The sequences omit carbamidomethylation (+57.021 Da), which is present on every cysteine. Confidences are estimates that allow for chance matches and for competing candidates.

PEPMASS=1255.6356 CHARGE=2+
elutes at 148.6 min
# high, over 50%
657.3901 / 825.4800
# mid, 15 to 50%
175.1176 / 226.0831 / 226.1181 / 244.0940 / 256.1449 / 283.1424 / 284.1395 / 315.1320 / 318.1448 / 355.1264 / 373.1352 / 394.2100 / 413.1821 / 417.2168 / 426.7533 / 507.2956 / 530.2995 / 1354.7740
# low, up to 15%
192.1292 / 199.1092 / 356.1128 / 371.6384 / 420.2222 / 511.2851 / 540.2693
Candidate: ENEAQTAPWEPGYVLPAPGALTAK
Assignment confidence: low, 60%
Precursor neutral mass: 2509.257 Da
Peaks accounted for:
657.3901 y7
825.4800 y9
1354.7740 y14
244.0940 b2
373.1352 b3
226.0831 b2-H2O
355.1264 b3-H2O
356.1128 b3-NH3
226.1181 int. APG
256.1449 int. PW-CO
284.1395 int. PW
315.1320 int. NEA
318.1448 int. PGY
394.2100 int. PAPGA
413.1821 int. PWE
507.2956 int. PAPGAL
511.2851 int. PGALTA
530.2995 int. PGYVL

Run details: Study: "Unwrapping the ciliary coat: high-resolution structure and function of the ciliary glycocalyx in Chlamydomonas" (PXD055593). Source organism: Chlamydomonas reinhardtii. The proteins underwent trypsin digestion. Spectra from Q Exactive HF, fragmentation method HCD.